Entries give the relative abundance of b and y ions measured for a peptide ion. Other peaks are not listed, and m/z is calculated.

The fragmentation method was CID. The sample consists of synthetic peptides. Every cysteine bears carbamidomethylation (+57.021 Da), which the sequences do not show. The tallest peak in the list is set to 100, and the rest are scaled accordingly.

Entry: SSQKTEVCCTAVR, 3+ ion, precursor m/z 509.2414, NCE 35
173.116 1 y3++
175.071 14 b2
175.119 14 y1
216.116 1 b4++
223.640 1 y4++
274.187 6 y2
303.655 8 y5++
331.161 2 b6++
345.224 14 y3
380.695 12 b7++
383.670 27 y6++
431.225 5 b4
433.205 17 y7++
446.272 31 y4
460.711 29 b8++
497.726 51 y8++
532.273 15 b5
540.726 7 b9++
548.250 8 y9++
591.250 9 b10++
606.303 45 y5
612.297 22 y10++
626.768 4 b11++
661.315 16 b6
676.303 100 b12++
676.326 100 y11++
719.842 8 y12++
760.384 18 b7
766.333 24 y6
865.402 2 y7
920.414 4 b8
1080.445 1 b9
1095.492 1 y9

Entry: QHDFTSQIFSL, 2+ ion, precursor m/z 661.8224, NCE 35
219.134 25 y2
266.125 1 b2
315.138 1 b5++
366.202 37 y3
381.152 1 b3
422.683 3 b7++
479.225 46 b8++
479.286 46 y4
528.220 5 b4
552.759 59 b9++
596.275 100 b10++
597.793 4 y10++
607.345 7 y5
629.268 16 b5
694.377 7 y6
716.300 6 b6
795.425 4 y7
844.358 32 b7
942.493 1 y8
957.442 99 b8
1057.520 1 y9
1104.511 66 b9
1191.543 2 b10
1194.579 1 y10

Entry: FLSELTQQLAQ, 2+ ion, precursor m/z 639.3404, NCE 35
218.114 22 y2
261.160 5 b2
331.198 13 y3
348.192 8 b3
459.256 47 y4
477.234 11 b4
587.315 54 y5
590.318 68 b5
688.362 96 y6
691.366 38 b6
801.446 27 y7
819.425 29 b7
930.489 15 y8
947.483 24 b8
1017.521 6 y9
1060.567 50 b9
1130.605 7 y10
1131.604 100 b10

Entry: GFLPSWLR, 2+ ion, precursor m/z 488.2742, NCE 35
175.119 2 y1
205.097 15 b2
288.203 5 y2
318.181 43 b3
329.687 25 y5++
386.229 30 y6++
415.234 2 b4
459.763 7 y7++
474.282 4 y3
502.266 2 b5
561.314 3 y4
658.367 100 y5
688.345 4 b6
771.451 10 y6
801.429 1 b7
918.520 1 y7

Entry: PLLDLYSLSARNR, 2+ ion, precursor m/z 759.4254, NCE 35
211.144 1 b2
289.162 3 y2
324.228 3 b3
358.712 1 y6++
402.228 1 y7++
439.255 16 b4
445.263 1 y3
483.759 2 y8++
516.300 2 y4
540.301 100 y9++
552.339 4 b5
597.815 8 y10++
603.332 5 y5
615.348 1 b11++
654.357 9 y11++
672.370 1 b12++
710.899 7 y12++
715.403 8 b6
716.416 6 y6
802.435 1 b7
803.448 6 y7
915.519 1 b8
966.512 5 y8
1002.551 1 b9
1073.588 1 b10
1079.596 5 y9
1194.623 2 y10
1229.689 4 b11
1307.707 1 y11
1343.732 7 b12
1420.791 1 y12

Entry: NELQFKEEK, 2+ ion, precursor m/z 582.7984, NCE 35
244.093 45 b2
276.155 45 y2
357.177 50 b3
380.703 1 b6++
405.198 18 y3
445.224 1 b7++
461.256 65 y7++
485.235 11 b4
509.746 1 b8++
525.777 22 y8++
533.293 19 y4
632.304 14 b5
680.361 69 y5
760.399 7 b6
808.420 72 y6
889.441 85 b7
921.504 100 y7
1018.484 28 b8
1050.547 1 y8

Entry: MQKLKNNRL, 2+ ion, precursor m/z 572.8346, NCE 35
251.146 1 b4++
260.106 14 b2
288.203 2 y2
315.194 1 b5++
372.215 2 b6++
379.238 2 y6++
388.201 7 b3
402.246 4 y3
429.237 1 b7++
443.285 39 y7++
501.285 23 b4
507.287 42 b8++
507.314 42 y8++
516.289 100 y4
629.380 2 b5
644.384 31 y5
743.423 1 b6
757.468 56 y6
885.563 23 y7
1013.567 2 b8
1013.621 2 y8

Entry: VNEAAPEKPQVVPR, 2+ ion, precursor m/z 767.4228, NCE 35
214.119 1 b2
272.172 4 y2
343.161 4 b3
371.240 4 y3
412.261 1 y7++
414.198 3 b4
420.217 1 b8++
470.309 1 y4
485.235 6 b5
525.309 16 y9++
560.827 7 y10++
582.288 1 b6
582.306 1 b11++
596.346 15 y11++
598.367 2 y5
660.867 8 y12++
680.367 1 b13++
695.420 35 y6
711.331 1 b7
717.889 8 y13++
823.515 12 y7
839.426 1 b8
936.479 1 b9
952.557 2 y8
1049.610 100 y9
1120.647 13 y10
1163.605 3 b11
1191.684 3 y11
1262.674 3 b12
1320.727 2 y12
1359.727 1 b13

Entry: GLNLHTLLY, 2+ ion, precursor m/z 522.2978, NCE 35
171.113 1 b2
182.081 38 y1
268.153 1 b5++
285.156 1 b3
295.165 35 y2
323.682 1 y5++
375.219 1 b7++
398.240 1 b4
408.249 1 y3
431.761 22 b8++
437.245 3 y7++
493.787 2 y8++
509.297 2 y4
535.299 3 b5
636.346 2 b6
646.356 3 y5
749.430 50 b7
759.440 2 y6
862.515 100 b8
873.483 8 y7
986.567 1 y8

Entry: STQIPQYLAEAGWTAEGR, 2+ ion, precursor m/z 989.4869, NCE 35
317.146 5 b3
361.183 2 y3
430.230 14 b4
432.220 4 y4
524.246 1 y10++
527.282 1 b5
533.268 11 y5
655.341 1 b6
662.320 1 y12++
719.347 8 y6
726.349 1 y13++
774.876 54 y14++
776.369 26 y7
818.404 7 b7
831.418 10 y15++
847.406 19 y8
895.447 8 y16++
931.488 11 b8
945.971 1 y17++
976.448 13 y9
1002.525 5 b9
1047.485 23 y10
1131.568 10 b10
1160.569 13 y11
1202.605 11 b11
1259.627 4 b12
1323.633 8 y12
1445.706 9 b13
1451.691 2 y13
1546.754 3 b14
1548.744 100 y14
1617.791 2 b15
1661.828 3 y15
1746.833 3 b16
1789.887 1 y16
1803.855 1 b17

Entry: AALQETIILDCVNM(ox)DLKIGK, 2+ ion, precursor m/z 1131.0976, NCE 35
317.218 3 y3
384.224 2 b4
445.313 18 y4
513.267 8 b5
558.397 29 y5
597.305 18 y10++
614.314 15 b6
673.424 11 y6
711.360 8 y12++
727.398 40 b7
820.460 48 y7
824.444 7 y14++
840.483 50 b8
874.968 7 y15++
934.503 46 y8
953.567 36 b9
1003.518 24 y17++
1029.534 8 b18++
1033.571 80 y9
1068.594 38 b10
1095.579 18 y19++
1193.602 100 y10
1228.624 7 b11
1308.629 79 y11
1327.693 7 b12
1421.713 88 y12
1441.736 9 b13
1534.797 79 y13
1588.771 11 b14
1647.881 20 y14
1703.798 18 b15
1748.928 11 y15
1816.882 17 b16
1944.977 4 b17

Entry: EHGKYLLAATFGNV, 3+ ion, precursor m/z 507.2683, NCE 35
232.129 1 y2
267.109 1 b2
289.151 1 y3
308.148 1 b5++
324.130 1 b3
364.690 1 b6++
421.232 2 b7++
436.219 1 y4
452.225 1 b4
456.751 3 b8++
492.269 15 b9++
537.267 1 y5
542.793 4 b10++
598.837 1 y11++
608.304 1 y6
615.289 1 b5
616.327 6 b11++
644.838 11 b12++
679.341 1 y7
701.859 100 b13++
728.373 1 b6
792.425 1 y8
841.457 1 b7
905.509 1 y9
912.494 1 b8
983.531 1 b9
1084.579 1 b10